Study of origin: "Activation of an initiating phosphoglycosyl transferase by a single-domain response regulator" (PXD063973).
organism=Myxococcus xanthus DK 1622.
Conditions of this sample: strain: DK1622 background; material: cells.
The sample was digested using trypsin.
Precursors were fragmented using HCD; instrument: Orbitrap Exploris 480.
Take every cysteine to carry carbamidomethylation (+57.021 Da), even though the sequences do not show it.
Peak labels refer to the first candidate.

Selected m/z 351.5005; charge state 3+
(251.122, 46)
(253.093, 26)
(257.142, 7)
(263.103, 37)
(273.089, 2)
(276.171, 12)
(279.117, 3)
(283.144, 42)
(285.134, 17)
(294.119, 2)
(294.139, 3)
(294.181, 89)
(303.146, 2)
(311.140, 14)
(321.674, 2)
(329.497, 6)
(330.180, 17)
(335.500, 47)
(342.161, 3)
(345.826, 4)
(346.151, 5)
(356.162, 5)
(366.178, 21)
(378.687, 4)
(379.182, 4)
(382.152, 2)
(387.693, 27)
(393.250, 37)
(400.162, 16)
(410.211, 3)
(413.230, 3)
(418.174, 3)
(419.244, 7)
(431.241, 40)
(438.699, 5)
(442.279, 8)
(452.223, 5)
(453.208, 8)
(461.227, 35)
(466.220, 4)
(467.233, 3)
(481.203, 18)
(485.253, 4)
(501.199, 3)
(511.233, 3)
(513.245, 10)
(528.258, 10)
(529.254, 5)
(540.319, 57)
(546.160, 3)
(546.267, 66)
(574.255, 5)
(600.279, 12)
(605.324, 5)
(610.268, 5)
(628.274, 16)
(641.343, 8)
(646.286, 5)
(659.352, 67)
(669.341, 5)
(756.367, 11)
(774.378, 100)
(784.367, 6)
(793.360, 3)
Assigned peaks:
251.122: a2
253.093: DH internal
257.142: HF-28 internal
263.103: FD internal
276.171: y2-18
279.117: b2
285.134: HF internal
294.181: y2
330.180: y5^2
345.826: p-17^3
366.178: IDH internal
378.687: y6-18^2
379.182: y6-17^2
387.693: y6^2
400.162: DHF internal
413.230: y3-18
431.241: y3
452.223: y7-18^2
461.227: y7^2
481.203: DIDH internal
513.245: IDHF internal
528.258: y4-18
546.267: y4
641.343: y5-18
659.352: y5
756.367: y6-18
774.378: y6
Peptide call: MFDIDHFK
Assignment confidence: confident
Lower-ranked matches: nothing close
Modified residues: none
Molecular formula: C49H69N11O13S
Theoretical neutral mass: 1051.4797 Da
Precursor error: -0.0 ppm
Share of listed intensity explained: 67%
Backbone bonds with an ion: 6 of 7
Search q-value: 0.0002
Organism: Myxococcus xanthus
Observed mass: 1051.480 Da
Peptide ends: one end was not made by the enzyme
Order taken from the database: F7-K8